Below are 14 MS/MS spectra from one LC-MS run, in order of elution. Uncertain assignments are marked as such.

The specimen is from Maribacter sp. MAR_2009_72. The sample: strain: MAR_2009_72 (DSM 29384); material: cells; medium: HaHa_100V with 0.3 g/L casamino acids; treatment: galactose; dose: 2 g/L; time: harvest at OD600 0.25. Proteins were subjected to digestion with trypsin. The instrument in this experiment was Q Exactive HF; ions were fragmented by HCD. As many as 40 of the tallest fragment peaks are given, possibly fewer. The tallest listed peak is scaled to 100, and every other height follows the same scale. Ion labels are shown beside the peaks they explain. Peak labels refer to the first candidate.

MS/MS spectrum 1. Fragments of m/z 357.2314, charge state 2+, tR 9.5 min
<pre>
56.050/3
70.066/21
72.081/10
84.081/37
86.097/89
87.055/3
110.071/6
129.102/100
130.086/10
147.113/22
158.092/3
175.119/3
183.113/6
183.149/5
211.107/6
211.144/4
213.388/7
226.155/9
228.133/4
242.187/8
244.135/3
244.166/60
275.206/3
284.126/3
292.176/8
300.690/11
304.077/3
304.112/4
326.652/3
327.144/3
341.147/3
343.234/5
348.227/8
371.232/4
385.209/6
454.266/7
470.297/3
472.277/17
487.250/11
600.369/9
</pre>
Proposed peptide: no peptide assigned

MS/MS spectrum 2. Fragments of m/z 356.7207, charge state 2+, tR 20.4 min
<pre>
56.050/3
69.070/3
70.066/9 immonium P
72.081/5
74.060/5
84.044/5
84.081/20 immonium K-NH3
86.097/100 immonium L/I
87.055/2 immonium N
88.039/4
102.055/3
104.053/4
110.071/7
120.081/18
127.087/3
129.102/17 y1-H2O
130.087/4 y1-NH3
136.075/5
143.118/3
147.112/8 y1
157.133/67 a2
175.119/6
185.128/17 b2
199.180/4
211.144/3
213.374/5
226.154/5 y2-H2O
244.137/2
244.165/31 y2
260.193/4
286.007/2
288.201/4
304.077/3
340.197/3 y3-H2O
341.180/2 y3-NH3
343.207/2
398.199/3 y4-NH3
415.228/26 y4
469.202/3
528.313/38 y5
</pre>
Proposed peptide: ALIGNPK
Reliability: moderate
Competing matches: none

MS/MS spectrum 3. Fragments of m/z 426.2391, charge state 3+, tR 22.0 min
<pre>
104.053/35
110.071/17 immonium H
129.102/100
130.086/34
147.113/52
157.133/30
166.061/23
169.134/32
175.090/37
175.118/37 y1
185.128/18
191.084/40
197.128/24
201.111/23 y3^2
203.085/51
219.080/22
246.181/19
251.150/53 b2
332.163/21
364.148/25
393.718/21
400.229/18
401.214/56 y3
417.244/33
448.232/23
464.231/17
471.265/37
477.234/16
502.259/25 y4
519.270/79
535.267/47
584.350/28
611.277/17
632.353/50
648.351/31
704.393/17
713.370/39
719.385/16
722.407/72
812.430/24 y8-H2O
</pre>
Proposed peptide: IHPVVGTATPER
Reliability: low
Competing matches: none
Probably mixed in: MAIAAAM[+15.9949]R, 2+, precursor 425.72. Ions: b2 203.09, y4 464.23, y5 535.27, y6 648.35, y7 719.39

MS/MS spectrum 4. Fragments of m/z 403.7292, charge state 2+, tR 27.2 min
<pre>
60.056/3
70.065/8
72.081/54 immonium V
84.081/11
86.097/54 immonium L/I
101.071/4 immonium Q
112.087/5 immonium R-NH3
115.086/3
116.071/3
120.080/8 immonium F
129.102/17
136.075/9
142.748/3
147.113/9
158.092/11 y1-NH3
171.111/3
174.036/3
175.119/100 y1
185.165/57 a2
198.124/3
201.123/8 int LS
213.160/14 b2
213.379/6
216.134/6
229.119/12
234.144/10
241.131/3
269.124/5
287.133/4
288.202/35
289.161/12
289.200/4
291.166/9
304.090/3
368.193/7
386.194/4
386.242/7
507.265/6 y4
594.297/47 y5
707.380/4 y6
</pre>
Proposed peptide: VLSGFQR
Reliability: moderate
Competing matches: none

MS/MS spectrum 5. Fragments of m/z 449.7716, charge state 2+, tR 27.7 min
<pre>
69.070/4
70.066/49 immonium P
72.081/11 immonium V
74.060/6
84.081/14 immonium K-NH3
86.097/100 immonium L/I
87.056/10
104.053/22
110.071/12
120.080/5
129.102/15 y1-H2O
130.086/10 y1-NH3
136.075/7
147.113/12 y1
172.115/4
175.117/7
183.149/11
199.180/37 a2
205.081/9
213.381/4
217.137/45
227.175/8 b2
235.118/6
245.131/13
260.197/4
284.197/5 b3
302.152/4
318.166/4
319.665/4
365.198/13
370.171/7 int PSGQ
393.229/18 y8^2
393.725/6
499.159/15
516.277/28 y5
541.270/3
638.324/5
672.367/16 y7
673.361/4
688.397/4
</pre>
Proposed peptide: IIGVPSGQK
Reliability: moderate
Competing matches: none

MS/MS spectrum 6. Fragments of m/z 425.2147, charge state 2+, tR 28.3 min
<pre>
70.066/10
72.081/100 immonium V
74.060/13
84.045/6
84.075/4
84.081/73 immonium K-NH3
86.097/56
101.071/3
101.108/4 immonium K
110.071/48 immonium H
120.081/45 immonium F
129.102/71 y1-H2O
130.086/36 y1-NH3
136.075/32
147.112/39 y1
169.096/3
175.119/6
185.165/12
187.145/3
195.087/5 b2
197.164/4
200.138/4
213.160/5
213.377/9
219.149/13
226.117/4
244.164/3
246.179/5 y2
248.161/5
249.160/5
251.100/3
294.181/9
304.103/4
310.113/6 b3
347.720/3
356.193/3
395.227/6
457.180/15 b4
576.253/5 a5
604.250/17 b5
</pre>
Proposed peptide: HGDFFVK
Reliability: moderate
Competing matches: none

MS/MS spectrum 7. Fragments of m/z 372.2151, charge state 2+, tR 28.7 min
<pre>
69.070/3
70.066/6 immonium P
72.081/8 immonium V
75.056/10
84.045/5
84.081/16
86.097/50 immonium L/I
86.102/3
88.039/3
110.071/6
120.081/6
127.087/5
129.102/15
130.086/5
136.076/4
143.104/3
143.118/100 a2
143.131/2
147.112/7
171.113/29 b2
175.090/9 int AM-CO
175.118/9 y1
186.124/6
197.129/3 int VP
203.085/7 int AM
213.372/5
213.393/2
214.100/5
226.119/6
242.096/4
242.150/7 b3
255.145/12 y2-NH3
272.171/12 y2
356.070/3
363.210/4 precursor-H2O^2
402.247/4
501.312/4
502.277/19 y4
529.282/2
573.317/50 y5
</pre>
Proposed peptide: GIAMVPR
Reliability: very low
Competing matches: none

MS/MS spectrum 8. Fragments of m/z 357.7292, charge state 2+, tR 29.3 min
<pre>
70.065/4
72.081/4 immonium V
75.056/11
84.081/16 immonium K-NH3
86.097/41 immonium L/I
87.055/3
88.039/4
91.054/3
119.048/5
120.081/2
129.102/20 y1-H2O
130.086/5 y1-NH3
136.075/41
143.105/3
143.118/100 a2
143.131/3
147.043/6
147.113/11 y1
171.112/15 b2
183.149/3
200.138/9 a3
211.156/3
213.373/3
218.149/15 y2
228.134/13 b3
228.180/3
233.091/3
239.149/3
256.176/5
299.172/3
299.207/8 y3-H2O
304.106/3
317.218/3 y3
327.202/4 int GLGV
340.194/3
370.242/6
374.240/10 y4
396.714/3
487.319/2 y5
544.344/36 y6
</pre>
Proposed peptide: GIGLGVAK
Reliability: high
Competing matches: none
Theoretical neutral mass: 713.4436 Da
Share of listed intensity explained: 71%

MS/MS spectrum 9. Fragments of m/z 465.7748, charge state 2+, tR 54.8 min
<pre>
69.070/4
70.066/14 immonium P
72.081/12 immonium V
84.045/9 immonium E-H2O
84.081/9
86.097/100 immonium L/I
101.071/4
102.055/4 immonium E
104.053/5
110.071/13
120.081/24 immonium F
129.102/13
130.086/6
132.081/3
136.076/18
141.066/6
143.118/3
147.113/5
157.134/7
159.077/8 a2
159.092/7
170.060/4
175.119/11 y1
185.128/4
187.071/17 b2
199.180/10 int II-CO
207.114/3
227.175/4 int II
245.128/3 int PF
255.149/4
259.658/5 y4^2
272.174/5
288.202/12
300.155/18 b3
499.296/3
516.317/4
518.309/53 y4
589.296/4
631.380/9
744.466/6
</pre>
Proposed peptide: GEIIPFVR
Reliability: low
Competing matches: none

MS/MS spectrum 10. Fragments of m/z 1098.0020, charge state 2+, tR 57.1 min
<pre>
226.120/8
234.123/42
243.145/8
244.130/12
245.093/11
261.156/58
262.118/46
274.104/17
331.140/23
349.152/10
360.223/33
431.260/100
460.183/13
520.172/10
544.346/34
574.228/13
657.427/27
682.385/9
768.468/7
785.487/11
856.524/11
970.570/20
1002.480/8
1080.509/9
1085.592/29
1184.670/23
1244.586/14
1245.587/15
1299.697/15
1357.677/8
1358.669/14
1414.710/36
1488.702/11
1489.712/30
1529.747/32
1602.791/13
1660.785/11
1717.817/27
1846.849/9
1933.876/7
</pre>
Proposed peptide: no peptide assigned

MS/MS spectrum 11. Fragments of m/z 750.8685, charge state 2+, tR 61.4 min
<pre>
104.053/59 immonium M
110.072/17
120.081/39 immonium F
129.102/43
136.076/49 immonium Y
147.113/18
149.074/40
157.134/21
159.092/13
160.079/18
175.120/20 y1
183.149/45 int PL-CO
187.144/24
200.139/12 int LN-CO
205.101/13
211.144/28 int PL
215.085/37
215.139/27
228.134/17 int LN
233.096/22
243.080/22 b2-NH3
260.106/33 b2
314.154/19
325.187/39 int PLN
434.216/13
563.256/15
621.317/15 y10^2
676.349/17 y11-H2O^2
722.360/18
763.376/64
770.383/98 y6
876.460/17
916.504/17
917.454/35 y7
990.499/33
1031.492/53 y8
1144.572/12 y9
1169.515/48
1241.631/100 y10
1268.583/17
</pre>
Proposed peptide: MQPLNFPSYTFR
Reliability: very high
Competing matches: none
Theoretical neutral mass: 1499.7231 Da
Share of listed intensity explained: 56%

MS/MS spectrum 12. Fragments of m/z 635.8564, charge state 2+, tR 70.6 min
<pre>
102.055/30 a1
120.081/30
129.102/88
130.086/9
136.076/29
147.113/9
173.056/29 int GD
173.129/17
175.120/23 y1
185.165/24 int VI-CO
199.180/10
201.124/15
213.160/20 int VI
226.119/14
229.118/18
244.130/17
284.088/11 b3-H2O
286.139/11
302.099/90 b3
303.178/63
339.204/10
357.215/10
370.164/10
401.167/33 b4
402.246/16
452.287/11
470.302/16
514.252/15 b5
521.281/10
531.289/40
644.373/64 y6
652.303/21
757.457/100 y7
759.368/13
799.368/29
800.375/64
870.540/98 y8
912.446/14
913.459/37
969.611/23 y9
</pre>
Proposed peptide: EGDVILAVNGKR
Reliability: moderate
Competing matches: none

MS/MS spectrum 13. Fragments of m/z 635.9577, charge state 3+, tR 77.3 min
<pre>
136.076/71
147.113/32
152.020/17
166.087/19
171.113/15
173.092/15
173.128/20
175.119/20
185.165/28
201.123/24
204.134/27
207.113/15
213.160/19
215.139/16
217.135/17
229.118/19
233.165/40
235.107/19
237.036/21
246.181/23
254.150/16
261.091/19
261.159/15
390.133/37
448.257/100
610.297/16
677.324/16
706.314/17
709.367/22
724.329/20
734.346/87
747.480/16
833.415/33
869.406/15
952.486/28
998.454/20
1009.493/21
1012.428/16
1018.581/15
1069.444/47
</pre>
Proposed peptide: unknown

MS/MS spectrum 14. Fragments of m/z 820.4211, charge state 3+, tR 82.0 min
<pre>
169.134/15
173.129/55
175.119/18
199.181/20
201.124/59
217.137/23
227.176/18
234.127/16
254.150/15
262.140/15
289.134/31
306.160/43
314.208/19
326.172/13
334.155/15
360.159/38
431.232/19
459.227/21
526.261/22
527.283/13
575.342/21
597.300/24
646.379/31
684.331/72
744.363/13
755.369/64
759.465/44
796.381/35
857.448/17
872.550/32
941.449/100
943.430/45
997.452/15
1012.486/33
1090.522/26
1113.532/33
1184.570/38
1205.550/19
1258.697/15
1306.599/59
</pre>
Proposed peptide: unknown